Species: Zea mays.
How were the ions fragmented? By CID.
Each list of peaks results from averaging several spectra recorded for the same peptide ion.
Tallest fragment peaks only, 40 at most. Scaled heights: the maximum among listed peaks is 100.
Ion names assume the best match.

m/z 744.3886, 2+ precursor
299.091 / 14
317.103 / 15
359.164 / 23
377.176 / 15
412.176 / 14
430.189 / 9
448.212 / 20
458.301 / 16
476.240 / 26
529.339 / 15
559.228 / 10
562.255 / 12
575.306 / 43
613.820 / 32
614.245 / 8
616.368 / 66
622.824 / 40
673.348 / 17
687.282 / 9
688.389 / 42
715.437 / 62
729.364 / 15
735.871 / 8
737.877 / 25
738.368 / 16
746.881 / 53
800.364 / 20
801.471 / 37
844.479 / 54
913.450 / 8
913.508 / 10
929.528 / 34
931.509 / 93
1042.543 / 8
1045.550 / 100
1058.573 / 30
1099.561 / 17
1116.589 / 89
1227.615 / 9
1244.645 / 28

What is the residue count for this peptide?
The peptide has 13 residues.

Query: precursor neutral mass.
The calculation (m/z − 1.00728) × 2 returns 1486.763 Da.

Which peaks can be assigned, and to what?
mz,ion
299.091,b3-H2O
317.103,b3
412.176,b4-H2O
430.189,b4
476.240,y4
559.228,b5
575.306,y5
687.282,b6
688.389,y6
735.871,prec-NH3++
800.364,b7
801.471,y7
913.450,b8
929.528,y8
1058.573,y9

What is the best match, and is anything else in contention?
NDSLEQLIVNQSK, probability 99%

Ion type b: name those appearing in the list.
b3, b4, b5, b6, b7 and b8.

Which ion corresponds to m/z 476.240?
For m/z 476.240, the assignment is y4: the last 4 residues (NQSK), charge 1+.

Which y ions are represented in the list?
y4, y5, y6, y7, y8 and y9.